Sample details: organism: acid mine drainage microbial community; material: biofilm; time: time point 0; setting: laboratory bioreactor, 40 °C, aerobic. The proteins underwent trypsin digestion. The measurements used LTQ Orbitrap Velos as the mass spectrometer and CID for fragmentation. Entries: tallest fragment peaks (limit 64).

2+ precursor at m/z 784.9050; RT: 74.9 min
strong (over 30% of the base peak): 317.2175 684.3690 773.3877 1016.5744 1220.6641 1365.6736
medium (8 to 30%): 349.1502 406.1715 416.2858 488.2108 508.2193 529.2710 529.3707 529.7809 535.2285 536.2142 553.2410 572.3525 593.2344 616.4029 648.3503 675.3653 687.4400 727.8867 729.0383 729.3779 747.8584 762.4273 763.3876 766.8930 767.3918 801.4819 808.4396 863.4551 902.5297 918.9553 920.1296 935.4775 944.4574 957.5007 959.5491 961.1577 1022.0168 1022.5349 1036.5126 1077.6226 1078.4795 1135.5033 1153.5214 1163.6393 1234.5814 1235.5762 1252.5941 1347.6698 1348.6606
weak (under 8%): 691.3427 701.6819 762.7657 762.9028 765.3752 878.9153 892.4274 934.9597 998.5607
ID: NSFGFGGTNASLVIGK
Reliability: 99%
Also possible: none close
PTMs: none
Error: -2.6 ppm
Intensity explained: 59%
Observed mass: 1567.795 Da
Stretches of unproven order: G15-K16
Identified fragments: 317.2175 (y3), 416.2858 (y4), 529.3707 (y5), 616.4029 (y6), 687.4400 (y7), 801.4819 (y8), 902.5297 (y9), 959.5491 (y10), 1016.5744 (y11), 1163.6393 (y12), 1220.6641 (y13), 684.3690 (y14++), 727.8867 (y15++), 349.1502 (b3), 406.1715 (b4), 553.2410 (b5), 1153.5214 (b12), 1252.5941 (b13), 1365.6736 (b14), 998.5607 (y11-H2O), 675.3653 (y14-H2O++), 535.2285 (b5-H2O), 536.2142 (b5-NH3), 593.2344 (b6-NH3), 1234.5814 (b13-H2O), 1235.5762 (b13-NH3), 1347.6698 (b14-H2O), 1348.6606 (b14-NH3)